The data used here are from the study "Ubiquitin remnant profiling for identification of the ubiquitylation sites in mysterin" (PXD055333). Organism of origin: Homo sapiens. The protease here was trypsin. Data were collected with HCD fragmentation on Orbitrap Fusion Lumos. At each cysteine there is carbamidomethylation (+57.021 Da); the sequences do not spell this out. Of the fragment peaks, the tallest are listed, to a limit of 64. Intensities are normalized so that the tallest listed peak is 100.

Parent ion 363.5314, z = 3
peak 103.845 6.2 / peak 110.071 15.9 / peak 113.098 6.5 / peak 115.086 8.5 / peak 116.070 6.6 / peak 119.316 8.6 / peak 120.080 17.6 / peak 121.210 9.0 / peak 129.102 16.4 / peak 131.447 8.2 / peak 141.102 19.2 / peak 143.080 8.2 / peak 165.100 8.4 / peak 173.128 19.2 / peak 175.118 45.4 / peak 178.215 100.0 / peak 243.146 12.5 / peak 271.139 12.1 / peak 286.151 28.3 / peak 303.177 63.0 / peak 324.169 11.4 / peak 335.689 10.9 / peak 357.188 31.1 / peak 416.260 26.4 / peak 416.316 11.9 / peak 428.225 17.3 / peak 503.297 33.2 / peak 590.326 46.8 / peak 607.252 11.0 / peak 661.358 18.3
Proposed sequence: NK(gg)AASSIQR, near certain, 99%
PTMs: a diglycine remnant of ubiquitin on K2
Calculated mass: 1087.5734 Da
Precursor mass error: -1.0 ppm
Share of listed intensity explained: 53%
Measured neutral mass: 1087.572 Da
Order taken from the database: N1-K2
Peak annotations: y1 175.118 | y2 303.177 | y3 416.260 | y4 503.297 | y5 590.326 | y6 661.358 | b2 357.188 | b3 428.225 | y2-NH3 286.151 | y4-H2O²⁺ 243.146 | internal-AA-CO 115.086 | internal-AA 143.080